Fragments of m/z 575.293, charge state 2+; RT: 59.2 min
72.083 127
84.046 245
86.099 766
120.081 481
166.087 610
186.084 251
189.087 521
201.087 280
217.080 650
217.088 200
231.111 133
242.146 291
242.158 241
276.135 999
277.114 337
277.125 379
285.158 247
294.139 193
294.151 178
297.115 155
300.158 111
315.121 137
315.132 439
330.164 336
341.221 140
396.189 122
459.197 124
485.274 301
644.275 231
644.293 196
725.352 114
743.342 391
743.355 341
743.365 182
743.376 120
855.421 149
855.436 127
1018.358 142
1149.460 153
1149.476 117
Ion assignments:
166.087 y1
294.139 y2
217.080 b2
330.164 b3
459.197 b4
644.293 b6
743.355 b7
276.135 y2-H2O
277.114 y2-NH3
725.352 b7-H2O
189.087 a2
186.084 int GQ
242.146 int LQ
285.158 int GQV
297.115 int EGQ-H2O
300.158 int LEG
315.132 int EGQ
341.221 int QVL
72.083 V immonium
84.046 E-H2O immonium
86.099 L/I immonium
120.081 F immonium
Top hit: SELEGQVLQF [secure, 99%]
Modifications: none
Monoisotopic mass: 1148.5714 Da
Share of listed intensity explained: 68%
Backbone bonds with an ion: 7 of 9
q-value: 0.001
Protein's organism: Homo sapiens
Order not fixed by the main ion series: S1-E2, G5-Q6

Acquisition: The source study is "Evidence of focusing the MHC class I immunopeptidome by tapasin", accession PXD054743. The material is from Homo sapiens. The study asks whether the peptide-editing chaperone tapasin focuses the MHC class I peptide repertoire toward high-affinity ligands. MHC class I peptides were eluted from 721.220 cells engineered to express tapasin and one of three closely related allomorphs: HLA-B*44:02 (tapasin dependent), HLA-B*44:05 (tapasin independent) or HLA-B*44:05 W147A (tapasin dependent). The peptides of each line were fractionated into pools and analysed by mass spectrometry. Conditions of this sample: strain: LCL 721.220; material: B-lymphoblast cell line; genotype: HLA-B*44:05 W147A mutant with tapasin; extract: MHC class I immunoaffinity purified peptides, acid eluted; fraction: 3. The workflow contained no protease digestion step. Recorded on TripleTOF 5600.